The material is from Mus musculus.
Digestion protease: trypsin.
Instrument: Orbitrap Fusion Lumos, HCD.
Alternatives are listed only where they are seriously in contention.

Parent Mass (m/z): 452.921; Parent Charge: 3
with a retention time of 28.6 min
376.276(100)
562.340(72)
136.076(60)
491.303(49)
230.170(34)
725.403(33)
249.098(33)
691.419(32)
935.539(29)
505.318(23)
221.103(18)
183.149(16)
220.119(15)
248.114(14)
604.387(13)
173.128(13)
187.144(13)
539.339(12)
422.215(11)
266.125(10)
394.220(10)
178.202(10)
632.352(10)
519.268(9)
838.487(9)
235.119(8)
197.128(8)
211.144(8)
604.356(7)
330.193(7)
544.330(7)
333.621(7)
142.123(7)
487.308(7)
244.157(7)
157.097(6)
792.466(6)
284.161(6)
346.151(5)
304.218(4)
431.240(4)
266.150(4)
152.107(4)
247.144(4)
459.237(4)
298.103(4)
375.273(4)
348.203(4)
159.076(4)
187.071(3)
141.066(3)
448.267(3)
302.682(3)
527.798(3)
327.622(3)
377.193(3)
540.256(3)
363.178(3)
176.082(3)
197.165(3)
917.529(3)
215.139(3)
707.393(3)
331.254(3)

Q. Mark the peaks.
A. 376.28 = y1 +K[+229.1629]; 505.32 = y2 +E; 562.34 = y3 +G; 725.40 = y4 +Y; 838.49 = y5 +L; 935.54 = y6 +P; 157.10 = b2 +GV; 422.22 = b4 +QH; 519.27 = b5 +P; 632.35 = b6 +L; 487.31 = y2-H2O; 244.16 = y2-H2O++; 544.33 = y3-H2O; 707.39 = y4-H2O; 917.53 = y6-H2O; 527.80 = y7-H2O++; 394.22 = a4; 604.36 = a6; 159.08 = int(GE-CO); 183.15 = int(PL-CO); 187.07 = int(GE); 211.14 = int(PL); 235.12 = int(HP); 266.13 = int(QH); 348.20 = int(HPL); 363.18 = int(QHP); 136.08 = Imm-Y; 230.17 = whole tag

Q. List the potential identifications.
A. GVQHPLYGEK[+229.1629]
Certainty: 0.99
Alternatives: none in contention

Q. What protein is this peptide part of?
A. Solute carrier organic anion transporter family member 1A1 (Slco1a1, Q9QXZ6), residues 424 to 433.

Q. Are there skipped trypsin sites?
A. None were missed.